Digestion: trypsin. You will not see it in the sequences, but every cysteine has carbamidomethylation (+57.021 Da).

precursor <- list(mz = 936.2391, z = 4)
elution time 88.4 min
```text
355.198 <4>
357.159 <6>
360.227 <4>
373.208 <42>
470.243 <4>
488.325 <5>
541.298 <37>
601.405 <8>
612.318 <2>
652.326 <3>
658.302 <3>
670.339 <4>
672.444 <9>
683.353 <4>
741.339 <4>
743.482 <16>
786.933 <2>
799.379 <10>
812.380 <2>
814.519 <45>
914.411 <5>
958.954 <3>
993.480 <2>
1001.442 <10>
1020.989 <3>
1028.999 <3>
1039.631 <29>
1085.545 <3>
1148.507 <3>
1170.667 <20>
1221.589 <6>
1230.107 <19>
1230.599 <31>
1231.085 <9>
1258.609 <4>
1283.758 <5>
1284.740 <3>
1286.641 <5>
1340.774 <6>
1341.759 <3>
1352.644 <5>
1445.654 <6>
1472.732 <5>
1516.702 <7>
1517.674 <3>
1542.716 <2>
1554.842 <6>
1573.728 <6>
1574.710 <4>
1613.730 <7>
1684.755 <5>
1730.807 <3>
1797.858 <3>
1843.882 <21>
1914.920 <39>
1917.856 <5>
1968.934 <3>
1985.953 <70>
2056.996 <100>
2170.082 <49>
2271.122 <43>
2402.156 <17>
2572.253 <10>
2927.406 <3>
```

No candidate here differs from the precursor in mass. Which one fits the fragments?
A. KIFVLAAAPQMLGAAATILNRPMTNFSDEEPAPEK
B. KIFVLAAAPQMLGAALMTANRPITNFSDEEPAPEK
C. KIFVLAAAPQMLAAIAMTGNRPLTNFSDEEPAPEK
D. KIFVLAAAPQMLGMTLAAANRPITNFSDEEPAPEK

D, sequence KIFVLAAAPQMLGMTLAAANRPITNFSDEEPAPEK. How many b and y ions match? 21 for A, 24 for B, 21 for C and 31 for D.

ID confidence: 99%
What each peak is: 355.198 (y3-H2O); 357.159 (PQM internal); 360.227 (IFV internal); 373.208 (y3); 470.243 (PQML internal); 488.325 (b4); 541.298 (y5); 601.405 (b5); 652.326 (y6-H2O); 658.302 (PQMLGM internal); 670.339 (y6); 672.444 (b6); 743.482 (b7); 786.933 (b15 2+); 799.379 (y7); 814.519 (b8); 914.411 (y8); 993.480 (y18 2+); 1001.442 (y9); 1028.999 (y19 2+); 1039.631 (b10); 1085.545 (y20 2+); 1148.507 (y10); 1170.667 (b11); 1221.589 (y23-NH3 2+); 1230.107 (y23 2+); 1230.599 (y23 2+ 13C); 1283.758 (b12); 1286.641 (y24 2+); 1340.774 (b13); 1554.842 (b15-H2O); 1573.728 (y14); 1843.882 (y16); 1914.920 (y17); 1968.934 (y18-NH3); 1985.953 (y18); 2056.996 (y19); 2170.082 (y20); 2271.122 (y21); 2402.156 (y22); 2572.253 (y24)